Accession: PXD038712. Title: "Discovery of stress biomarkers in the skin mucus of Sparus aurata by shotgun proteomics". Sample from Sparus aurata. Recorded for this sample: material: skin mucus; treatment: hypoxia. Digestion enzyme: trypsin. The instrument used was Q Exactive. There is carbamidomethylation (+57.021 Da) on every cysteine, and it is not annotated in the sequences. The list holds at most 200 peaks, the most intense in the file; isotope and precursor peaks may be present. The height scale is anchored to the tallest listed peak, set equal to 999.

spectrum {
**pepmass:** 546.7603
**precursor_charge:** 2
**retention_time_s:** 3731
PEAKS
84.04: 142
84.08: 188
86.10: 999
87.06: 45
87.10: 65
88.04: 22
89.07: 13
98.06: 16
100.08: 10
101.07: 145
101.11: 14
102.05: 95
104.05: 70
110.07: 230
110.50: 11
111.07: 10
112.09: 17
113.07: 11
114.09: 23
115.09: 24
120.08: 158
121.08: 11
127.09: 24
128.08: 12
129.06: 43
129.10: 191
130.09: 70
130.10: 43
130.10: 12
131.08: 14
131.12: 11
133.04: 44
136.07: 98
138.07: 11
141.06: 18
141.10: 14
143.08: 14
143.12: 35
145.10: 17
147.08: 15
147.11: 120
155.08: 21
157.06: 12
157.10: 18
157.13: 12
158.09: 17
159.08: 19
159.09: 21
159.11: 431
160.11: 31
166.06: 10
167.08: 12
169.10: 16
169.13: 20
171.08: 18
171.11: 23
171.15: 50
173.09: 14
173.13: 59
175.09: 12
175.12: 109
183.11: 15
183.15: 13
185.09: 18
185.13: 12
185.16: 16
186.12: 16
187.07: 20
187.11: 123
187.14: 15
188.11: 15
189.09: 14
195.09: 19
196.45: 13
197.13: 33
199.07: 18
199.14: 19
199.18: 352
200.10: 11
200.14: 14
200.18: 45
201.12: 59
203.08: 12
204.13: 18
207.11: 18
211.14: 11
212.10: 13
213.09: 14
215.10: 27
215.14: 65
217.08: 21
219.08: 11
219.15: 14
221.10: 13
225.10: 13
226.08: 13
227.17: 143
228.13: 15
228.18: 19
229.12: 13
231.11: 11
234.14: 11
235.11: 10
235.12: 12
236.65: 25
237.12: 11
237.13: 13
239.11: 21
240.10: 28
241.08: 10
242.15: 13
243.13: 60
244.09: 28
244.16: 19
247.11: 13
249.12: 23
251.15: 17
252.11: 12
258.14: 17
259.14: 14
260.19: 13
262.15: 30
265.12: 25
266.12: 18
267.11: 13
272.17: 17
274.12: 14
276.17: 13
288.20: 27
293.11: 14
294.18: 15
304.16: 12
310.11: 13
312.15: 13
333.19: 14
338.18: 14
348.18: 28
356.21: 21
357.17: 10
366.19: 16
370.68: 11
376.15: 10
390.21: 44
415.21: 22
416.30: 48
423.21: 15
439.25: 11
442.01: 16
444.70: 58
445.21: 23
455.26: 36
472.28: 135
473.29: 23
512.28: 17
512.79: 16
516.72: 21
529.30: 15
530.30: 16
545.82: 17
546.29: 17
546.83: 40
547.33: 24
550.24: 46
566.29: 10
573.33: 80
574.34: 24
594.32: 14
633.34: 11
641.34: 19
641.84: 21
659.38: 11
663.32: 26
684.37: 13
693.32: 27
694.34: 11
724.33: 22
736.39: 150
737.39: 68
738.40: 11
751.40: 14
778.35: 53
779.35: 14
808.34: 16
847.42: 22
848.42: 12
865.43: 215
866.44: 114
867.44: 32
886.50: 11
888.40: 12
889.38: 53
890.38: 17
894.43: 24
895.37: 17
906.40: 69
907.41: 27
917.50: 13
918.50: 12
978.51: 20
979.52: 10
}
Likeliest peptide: SVQDLCGWK
Probability: 0.99
Could also be: none
Calculated mass: 1091.5070 Da | Explained intensity: 39% | Backbone bonds with an ion: 7 of 8 | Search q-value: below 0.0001 | Measured neutral mass: 1091.506 Da | Order not shown by the fragments: S1-V2
Ion assignments:
147.11  y1 +K
333.19  y2 +W
390.21  y3 +G
550.24  y4 +C
663.32  y5 +L
778.35  y6 +D
906.40  y7 +Q
187.11  b2 +SV
129.10  y1-H2O
130.09  y1-NH3
267.11  y4-NH3++
888.40  y7-H2O
889.38  y7-NH3
444.70  y7-H2O++
169.10  b2-H2O
159.11  a2
357.17  int. QDL
84.04  imm Q-NH3
84.08  imm K-NH3
86.10  imm L/I
88.04  imm D
101.07  imm Q
101.11  imm K
133.04  imm C(cam)
159.09  imm W
87.10  imm L/I isotope
130.10  y1-H2O isotope
160.11  a2 isotope
188.11  b2 isotope
445.21  y7-H2O++ isotope
779.35  y6 isotope
890.38  y7-NH3 isotope
907.41  y7 isotope
Looks chimeric with: LLEYTPVTR, 2+, precursor 546.31. Ions: y1 175.12, b2 227.17, y2 276.17, b3 356.21, y4 472.28, y5 573.33, y6 736.39, y7 865.43, y8 978.51